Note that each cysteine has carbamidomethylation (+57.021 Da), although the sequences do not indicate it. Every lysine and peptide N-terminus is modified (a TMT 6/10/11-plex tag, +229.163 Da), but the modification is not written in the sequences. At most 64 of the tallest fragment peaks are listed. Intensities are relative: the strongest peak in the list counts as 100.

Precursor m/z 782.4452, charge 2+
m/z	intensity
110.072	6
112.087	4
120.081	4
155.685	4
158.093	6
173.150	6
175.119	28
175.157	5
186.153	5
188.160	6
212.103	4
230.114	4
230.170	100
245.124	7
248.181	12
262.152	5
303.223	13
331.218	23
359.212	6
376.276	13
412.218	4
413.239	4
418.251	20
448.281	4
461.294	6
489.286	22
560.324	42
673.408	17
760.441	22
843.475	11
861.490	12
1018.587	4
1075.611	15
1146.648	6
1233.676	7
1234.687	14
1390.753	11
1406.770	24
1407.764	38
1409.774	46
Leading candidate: TSAALSTVGTAISR
Chance of being right: 0.99
Mods: only the fixed ones
Error: -4.6 ppm
Bond coverage: 9 of 13
Source protein: Tpd52 like 2b isoform X1 (tpd52l2b, A0A8M9PWB5)
Location: 158-171
Species: Danio rerio
Order taken from the database: V8-I12
Peak annotations:
230.170	tag ion
560.324	b4+
175.119	y1+
331.218	b1+
489.286	b3+
760.441	b6+
418.251	b2+
673.408	b5+
1075.611	y11+
303.223	a1+
861.490	b7+
843.475	b7-H2O+
1233.676	y13+
245.124	y2-NH3+
158.093	y1-NH3+
461.294	a3+
1146.648	y12+
262.152	y2+
112.087	Imm-R-NH3
230.114	int SAA
212.103	int SAA-H2O

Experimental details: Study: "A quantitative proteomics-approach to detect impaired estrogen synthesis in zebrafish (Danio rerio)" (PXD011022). Sample species: Danio rerio. Experimental condition: material: testis; time: 21 days exposure. Protease for the digest: trypsin. Spectrometer: Q Exactive.